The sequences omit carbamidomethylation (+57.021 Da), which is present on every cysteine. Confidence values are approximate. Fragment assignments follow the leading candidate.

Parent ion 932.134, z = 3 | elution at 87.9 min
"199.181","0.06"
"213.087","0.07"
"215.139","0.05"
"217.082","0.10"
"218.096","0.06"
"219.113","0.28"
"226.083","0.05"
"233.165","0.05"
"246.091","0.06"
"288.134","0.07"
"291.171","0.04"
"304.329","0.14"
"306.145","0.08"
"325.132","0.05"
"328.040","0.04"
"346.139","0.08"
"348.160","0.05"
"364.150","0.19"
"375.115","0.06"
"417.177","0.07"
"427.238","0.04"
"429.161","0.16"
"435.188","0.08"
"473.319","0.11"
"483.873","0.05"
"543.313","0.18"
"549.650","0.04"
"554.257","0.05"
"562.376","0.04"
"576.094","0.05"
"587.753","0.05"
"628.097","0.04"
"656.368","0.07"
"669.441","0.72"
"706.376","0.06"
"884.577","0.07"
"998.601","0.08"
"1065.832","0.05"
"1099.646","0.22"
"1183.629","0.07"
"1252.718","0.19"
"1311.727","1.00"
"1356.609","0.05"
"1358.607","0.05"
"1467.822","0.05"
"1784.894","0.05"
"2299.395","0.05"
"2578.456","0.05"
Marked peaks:
213.087 internal PD
215.139 internal TI
217.082 internal SE
219.113 b2+
288.134 b3-H2O+
306.145 b3+
346.139 internal FSE-H2O
364.150 internal FSE
375.115 internal DSDG
417.177 b4-H2O+
429.161 internal PDTD
435.188 b4+
473.319 y4+
656.368 y12++
669.441 y6+
998.601 y9+
1099.646 y10+
1311.727 y12+
1467.822 y14+
1784.894 y17+
Possible identities:
#1 AFSEFLESVDSDGVPDTDTIPVGLRK, 90%
Modified residues: none | Chemical formula: C123H192N30O44 | Explained intensity: 67% | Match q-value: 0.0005 | Measured neutral mass: 2793.380 Da | Specificity: one end was not made by the enzyme

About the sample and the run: The proteins underwent trypsin digestion. Instrument of acquisition: Q Exactive.